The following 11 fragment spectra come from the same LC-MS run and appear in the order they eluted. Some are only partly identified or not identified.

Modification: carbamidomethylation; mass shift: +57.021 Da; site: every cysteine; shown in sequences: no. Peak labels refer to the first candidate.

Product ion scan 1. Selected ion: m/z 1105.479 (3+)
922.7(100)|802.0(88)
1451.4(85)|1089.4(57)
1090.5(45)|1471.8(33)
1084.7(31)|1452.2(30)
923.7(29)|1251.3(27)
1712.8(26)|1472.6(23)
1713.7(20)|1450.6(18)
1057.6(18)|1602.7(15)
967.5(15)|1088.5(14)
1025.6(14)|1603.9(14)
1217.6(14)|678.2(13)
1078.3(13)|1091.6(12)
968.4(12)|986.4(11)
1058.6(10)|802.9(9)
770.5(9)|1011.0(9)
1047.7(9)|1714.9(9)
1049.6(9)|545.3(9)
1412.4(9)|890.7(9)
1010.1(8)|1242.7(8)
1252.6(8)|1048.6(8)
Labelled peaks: nothing assigned
Match: unidentified

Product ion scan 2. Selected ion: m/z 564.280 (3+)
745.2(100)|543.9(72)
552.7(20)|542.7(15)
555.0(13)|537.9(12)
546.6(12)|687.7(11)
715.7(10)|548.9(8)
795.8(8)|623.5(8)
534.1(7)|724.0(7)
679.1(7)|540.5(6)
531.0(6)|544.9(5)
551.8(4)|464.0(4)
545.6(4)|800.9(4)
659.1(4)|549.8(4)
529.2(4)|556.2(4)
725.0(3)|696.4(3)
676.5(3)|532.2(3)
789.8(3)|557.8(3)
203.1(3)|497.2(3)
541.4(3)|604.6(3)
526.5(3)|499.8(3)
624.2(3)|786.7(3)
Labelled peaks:
676.5 → y6
557.8 → y10++
623.5 → y11++ +M
687.7 → y12++ +Q
745.2 → y13++ +D
203.1 → b2 +TT
551.8 → b10++
548.9 → y10-H2O++
542.7 → b10-H2O++
Match: TTDQMGMHISSQVKK (secure)
Modifications: none
Molecular formula: C69H119N21O24S2
Share of listed intensity explained: 39%
Protein: Titin (Ttn, A2ASS6)

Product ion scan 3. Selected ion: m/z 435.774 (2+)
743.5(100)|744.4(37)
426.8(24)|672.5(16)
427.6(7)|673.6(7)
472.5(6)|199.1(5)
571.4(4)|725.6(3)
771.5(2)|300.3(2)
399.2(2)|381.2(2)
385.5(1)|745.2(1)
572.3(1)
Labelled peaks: nothing assigned
Match: not identified

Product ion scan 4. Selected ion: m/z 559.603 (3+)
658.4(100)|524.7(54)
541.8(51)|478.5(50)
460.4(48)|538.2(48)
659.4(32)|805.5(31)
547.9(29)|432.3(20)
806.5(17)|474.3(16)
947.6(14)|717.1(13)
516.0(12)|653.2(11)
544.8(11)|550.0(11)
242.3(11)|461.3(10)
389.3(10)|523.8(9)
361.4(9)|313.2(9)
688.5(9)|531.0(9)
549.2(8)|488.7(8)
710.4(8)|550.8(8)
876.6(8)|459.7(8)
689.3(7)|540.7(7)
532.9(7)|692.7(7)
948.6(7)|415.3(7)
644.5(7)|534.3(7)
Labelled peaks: nothing assigned
Match: unassigned

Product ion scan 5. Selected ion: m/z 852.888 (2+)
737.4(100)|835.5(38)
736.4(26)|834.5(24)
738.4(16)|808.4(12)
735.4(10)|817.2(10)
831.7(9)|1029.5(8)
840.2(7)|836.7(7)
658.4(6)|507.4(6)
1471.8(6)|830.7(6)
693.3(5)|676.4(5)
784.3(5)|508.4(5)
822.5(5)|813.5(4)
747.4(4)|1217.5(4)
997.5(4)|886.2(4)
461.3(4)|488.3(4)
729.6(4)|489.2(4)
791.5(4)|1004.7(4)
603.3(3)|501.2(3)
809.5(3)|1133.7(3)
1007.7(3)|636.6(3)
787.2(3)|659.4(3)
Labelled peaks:
488.3 → y8++
729.6 → y13++
461.3 → b4
840.2 → b8-H2O
Match: CSVNATPQQM(ox)PQAEK (outside chance); alternatively M(ox)AAAAGGGSCPGPGSARGR picked at isotope +1 (outside chance)
The evidence is split between these peptides.

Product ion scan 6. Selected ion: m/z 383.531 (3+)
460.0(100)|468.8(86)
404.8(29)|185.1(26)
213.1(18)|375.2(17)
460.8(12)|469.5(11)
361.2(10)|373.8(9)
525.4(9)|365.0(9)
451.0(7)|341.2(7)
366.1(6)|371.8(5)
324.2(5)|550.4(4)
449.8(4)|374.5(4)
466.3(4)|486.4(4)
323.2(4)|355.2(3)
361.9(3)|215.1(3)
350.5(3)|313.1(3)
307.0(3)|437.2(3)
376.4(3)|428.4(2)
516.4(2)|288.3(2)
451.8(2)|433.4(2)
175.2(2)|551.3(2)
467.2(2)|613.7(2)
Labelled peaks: nothing assigned
Match: unidentified

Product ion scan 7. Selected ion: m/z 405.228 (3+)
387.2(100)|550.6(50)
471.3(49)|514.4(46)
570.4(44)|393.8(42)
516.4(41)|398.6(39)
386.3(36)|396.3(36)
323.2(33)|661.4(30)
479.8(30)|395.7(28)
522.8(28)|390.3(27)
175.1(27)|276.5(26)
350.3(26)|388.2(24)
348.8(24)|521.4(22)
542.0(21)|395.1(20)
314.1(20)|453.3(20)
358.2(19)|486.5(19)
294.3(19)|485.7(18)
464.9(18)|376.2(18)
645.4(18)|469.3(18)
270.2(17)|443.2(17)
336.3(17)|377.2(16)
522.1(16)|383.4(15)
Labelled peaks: nothing assigned
Match: no reliable match

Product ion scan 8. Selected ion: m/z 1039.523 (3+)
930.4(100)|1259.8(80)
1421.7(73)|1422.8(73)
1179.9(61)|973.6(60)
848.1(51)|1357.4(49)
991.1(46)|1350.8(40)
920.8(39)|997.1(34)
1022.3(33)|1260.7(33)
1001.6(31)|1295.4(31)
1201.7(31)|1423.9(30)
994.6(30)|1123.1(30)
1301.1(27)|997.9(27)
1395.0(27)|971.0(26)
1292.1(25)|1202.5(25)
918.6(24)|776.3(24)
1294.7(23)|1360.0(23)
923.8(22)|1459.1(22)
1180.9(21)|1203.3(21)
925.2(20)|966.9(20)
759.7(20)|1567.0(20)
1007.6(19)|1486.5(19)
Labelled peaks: nothing assigned
Match: no peptide assigned

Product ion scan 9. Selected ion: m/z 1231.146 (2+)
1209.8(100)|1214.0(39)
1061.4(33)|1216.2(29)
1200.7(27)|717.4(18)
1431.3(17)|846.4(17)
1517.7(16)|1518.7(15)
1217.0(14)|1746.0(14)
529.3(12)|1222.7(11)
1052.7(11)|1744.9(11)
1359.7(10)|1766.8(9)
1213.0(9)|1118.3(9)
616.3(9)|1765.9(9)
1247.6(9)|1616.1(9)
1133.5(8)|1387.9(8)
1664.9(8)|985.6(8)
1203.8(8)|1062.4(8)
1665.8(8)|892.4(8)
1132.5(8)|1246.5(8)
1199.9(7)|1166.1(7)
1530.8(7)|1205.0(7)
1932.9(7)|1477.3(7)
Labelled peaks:
529.3 → y4
616.3 → y5 +S
717.4 → y6 +T
846.4 → y7 +E
892.4 → y15++
1061.4 → y18++ +PIQ
1616.1 → b14
1744.9 → b15 +E
1932.9 → b17 +TS
1132.5 → y9-NH3
1246.5 → y10-NH3
1359.7 → y11-NH3
1517.7 → y13-NH3
1664.9 → y14-NH3
1765.9 → y15-NH3
1518.7 → y13-NH3 M+1
1665.8 → y14-NH3 M+1
1746.0 → b15 M+1
1766.8 → y15-NH3 M+1
Match: INLPIQTFSALNFRETSPEQR (probable)
Modifications: none
Molecular formula: C109H173N31O34
Share of listed intensity explained: 39%
Protein: Desmin (Des, P31001)

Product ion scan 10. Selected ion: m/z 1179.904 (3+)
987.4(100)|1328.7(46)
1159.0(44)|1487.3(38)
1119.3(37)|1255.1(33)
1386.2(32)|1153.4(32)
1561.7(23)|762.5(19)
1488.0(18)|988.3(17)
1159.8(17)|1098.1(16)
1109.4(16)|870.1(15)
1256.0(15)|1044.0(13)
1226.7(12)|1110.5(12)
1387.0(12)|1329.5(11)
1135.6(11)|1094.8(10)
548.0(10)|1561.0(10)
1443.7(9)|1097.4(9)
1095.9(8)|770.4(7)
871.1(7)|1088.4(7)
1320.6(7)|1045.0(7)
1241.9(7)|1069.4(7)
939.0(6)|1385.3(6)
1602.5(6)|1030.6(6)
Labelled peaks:
770.4 → y8
1094.8 → y11 +PAR
548.0 → y11++
870.1 → y17++
939.0 → y18++ +H
987.4 → y19++ +P
1044.0 → y20++ +L
1109.4 → y21++ +M
1255.1 → y24++ +GSF
1328.7 → y25++ +F
1386.2 → y26++ +D
1069.4 → b10-H2O
1095.9 → y11 M+1
Match: ALSM(ox)FSDDFGSFMLPHSEPLAFPARPGGQGNIK (probable)
Modifications: oxidation on M4
Molecular formula: C159H237N41O47S2
Share of listed intensity explained: 42%
Protein: Heat shock protein beta-7 (Hspb7, P35385)

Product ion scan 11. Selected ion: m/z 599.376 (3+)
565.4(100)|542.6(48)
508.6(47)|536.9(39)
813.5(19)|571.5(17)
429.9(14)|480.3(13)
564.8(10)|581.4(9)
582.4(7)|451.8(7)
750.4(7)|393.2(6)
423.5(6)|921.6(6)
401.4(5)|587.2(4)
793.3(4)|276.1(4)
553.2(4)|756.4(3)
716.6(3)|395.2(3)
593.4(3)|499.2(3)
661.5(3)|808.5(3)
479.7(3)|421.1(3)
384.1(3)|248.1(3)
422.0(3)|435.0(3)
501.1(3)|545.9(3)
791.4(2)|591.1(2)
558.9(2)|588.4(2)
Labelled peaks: nothing assigned
Match: unidentified

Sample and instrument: The origin of the sample is Mus musculus. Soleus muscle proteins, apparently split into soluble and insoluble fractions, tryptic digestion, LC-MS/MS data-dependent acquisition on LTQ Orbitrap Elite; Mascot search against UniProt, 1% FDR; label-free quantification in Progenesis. Recorded for this sample: strain: C57BL/6J; material: soleus muscle; treatment: hypergravity. For digestion, trypsin was used. What were the spectra measured on? LTQ Orbitrap Elite. Fragments were measured at unit resolution, so match them within 0.5 m/z.